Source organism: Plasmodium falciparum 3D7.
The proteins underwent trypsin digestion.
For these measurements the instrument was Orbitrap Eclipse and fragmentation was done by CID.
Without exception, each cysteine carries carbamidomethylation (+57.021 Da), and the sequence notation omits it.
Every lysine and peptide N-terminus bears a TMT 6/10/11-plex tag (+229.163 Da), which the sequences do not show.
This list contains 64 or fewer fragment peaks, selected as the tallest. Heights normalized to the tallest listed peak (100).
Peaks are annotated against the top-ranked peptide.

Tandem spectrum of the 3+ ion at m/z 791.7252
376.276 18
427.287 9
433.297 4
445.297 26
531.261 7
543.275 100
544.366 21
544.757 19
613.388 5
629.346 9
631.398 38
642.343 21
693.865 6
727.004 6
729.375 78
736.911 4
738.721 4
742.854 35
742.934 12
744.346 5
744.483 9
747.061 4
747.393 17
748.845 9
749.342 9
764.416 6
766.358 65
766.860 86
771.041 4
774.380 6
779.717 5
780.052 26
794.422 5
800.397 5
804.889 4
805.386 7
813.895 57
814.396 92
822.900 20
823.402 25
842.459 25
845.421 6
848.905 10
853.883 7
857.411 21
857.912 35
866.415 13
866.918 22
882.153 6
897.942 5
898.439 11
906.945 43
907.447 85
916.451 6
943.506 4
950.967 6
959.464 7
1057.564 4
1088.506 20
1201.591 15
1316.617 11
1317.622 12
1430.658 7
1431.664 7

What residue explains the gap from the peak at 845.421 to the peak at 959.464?
The step is 114.043; asparagine (N) has residue mass 114.043 and matches it.

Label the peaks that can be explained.
376.276 y(1), 445.297 y(2)-98, 531.261 b(3), 543.275 y(2), 544.366 y(3)-98, 631.398 y(4)-98, 642.343 y(3), 729.375 y(4), 744.483 y(5)-98, 842.459 y(5), 845.421 b(6), 943.506 y(6), 959.464 b(7), 1088.506 b(8), 1201.591 b(9), 1316.617 b(10), 1317.622 b(10) iso1, 1430.658 b(11), 1431.664 b(11) iso1

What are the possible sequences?
- ADDLNSNELDNTLSVS[Phospho]K (secure)

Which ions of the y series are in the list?
y1, y2, y3, y4, y5 and y6.

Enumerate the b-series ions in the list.
b3, b6, b7, b8, b9, b10 and b11.